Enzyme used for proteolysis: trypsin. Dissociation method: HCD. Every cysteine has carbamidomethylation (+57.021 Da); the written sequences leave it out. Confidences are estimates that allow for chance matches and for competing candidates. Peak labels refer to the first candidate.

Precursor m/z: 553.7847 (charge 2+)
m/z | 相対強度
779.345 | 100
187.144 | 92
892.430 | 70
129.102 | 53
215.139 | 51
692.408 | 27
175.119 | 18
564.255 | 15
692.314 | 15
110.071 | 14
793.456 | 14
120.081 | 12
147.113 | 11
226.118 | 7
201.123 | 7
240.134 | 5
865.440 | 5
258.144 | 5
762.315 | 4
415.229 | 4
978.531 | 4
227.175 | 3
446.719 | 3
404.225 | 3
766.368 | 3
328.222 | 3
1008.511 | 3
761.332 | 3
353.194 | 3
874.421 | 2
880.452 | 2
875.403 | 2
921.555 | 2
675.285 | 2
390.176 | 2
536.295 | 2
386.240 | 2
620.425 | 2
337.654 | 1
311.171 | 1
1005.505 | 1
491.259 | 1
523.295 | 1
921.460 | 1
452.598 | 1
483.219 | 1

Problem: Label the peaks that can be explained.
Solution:
m/z 175.119: y1 +R
m/z 404.225: y3 +QT
m/z 564.255: y4 +C
m/z 692.314: y5 +Q
m/z 779.345: y6 +S
m/z 390.176: y6^2
m/z 892.430: y7 +I
m/z 446.719: y7^2
m/z 1005.505: y8 +L
m/z 215.139: b2 +TL
m/z 328.222: b3 +I
m/z 675.285: y5-NH3
m/z 337.654: y5-H2O^2
m/z 761.332: y6-H2O
m/z 762.315: y6-NH3
m/z 874.421: y7-H2O
m/z 875.403: y7-NH3
m/z 187.144: a2
m/z 201.123: int. IS
m/z 227.175: int. LI

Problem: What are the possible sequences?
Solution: TLISQCQTR 99%

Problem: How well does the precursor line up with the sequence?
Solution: Theory gives m/z 553.7848; the error is then -0.1 ppm.

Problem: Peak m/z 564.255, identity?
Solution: The ion y4 gives the peak at m/z 564.255; it corresponds to the last 4 residues (CQTR), charge 1+.

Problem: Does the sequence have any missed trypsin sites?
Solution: Missed sites: 0.

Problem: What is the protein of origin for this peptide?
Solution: Dedicator of cytokinesis protein 4 (DOCK4, Q8N1I0), residues 1485 to 1493.